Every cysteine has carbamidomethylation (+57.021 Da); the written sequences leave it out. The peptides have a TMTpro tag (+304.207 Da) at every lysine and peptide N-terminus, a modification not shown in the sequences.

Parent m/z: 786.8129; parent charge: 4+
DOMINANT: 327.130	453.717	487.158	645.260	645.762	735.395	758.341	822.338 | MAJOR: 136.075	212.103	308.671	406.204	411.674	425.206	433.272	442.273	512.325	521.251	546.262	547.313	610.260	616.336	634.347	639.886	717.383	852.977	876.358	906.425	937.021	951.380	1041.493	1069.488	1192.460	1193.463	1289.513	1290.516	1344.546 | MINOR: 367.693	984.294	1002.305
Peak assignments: {"y4": 406.204, "y6 +GM[Oxidation]": 610.260, "y8 +PD": 822.338, "y8^2": 411.674, "y9 +E": 951.380, "b1 +Q": 433.272, "b2 +N": 547.313, "b3 +S": 634.347, "b4 +T": 735.395, "y6-64": 546.262, "y8-64": 758.341, "y13-64": 1344.546, "b3-18": 616.336, "b4-18": 717.383, "PND internal": 327.130, "imm Y": 136.075}
Proposed peptides:
  QNSTPESDY[Phospho]DNTPNDMEPDGM[Oxidation]GSSR (80%)
  QNSTPESDYDNT[Phospho]PNDMEPDGM[Oxidation]GSSR (5%)
Source protein: ARF GTPase-activating protein GIT2 (GIT2, Q14161)

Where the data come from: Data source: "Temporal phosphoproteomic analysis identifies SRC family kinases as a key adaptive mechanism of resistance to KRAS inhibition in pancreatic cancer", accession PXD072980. Biological source: Homo sapiens. Conditions of this sample: material: pancreatic cancer cells. The sample was digested using trypsin. Precursors were fragmented using HCD; instrument: Orbitrap Exploris 480.